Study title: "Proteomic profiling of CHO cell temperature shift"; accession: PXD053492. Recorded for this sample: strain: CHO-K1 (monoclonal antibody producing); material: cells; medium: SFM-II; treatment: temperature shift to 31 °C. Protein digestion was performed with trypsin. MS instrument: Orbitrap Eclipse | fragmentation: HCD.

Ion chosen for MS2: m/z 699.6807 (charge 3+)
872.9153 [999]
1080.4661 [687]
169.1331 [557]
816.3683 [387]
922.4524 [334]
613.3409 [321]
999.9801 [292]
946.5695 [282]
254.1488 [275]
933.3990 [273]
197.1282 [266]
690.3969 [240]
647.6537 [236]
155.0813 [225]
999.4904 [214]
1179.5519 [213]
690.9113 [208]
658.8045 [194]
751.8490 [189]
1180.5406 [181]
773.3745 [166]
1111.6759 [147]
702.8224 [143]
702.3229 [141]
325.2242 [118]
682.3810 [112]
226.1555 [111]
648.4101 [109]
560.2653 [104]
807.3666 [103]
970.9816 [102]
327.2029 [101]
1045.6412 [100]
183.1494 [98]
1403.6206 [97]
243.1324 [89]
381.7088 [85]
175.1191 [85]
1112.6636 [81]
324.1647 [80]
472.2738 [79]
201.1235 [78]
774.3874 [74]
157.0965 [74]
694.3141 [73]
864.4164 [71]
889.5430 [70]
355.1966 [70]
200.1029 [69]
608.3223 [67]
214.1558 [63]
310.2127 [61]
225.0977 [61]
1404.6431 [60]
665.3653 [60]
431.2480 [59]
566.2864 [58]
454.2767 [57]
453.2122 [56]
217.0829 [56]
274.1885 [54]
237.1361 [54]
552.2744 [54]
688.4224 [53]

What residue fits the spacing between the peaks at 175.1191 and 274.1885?
Peak-to-peak difference 99.0694; matches valine (V), residue mass 99.0684.

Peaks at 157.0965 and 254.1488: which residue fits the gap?
The distance between the peaks is 97.0523, which fits the residue mass of proline (P), 97.0528.

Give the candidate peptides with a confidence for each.
1. VGPVLEVSHVFC[Carbamidomethyl]C[Carbamidomethyl]PNQVR | near certain, 99%

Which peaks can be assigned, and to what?
872.9153 -> y14(2+), 1080.4661 -> y8, 169.1331 -> int. PV-CO, 816.3683 -> y13(2+), 922.4524 -> y15(2+), 613.3409 -> y5, 254.1488 -> b3, 933.3990 -> y7, 197.1282 -> int. PV, 647.6537 -> y16(3+), 155.0813 -> int. GP, 999.4904 -> y17(2+), 1179.5519 -> y9, 658.8045 -> y10(2+), 751.8490 -> y12(2+), 773.3745 -> y6, 702.8224 -> y11(2+)+i, 702.3229 -> y11(2+), 226.1555 -> a3, 807.3666 -> y13-H2O(2+), 970.9816 -> y16(2+), 1403.6206 -> y11, 243.1324 -> int. LE, 175.1191 -> y1, 324.1647 -> int. VSH, 157.0965 -> b2, 864.4164 -> y14-NH3(2+), 310.2127 -> int. PVL, 225.0977 -> int. SH, 453.2122 -> int. EVSH, 274.1885 -> y2, 237.1361 -> int. HV
Looks chimeric with: SGPIVGGALPPPPIK, 2+, precursor 700.42. Ions: 355.1966 -> b4, 648.4101 -> y6, 946.5695 -> y10, 1045.6412 -> y11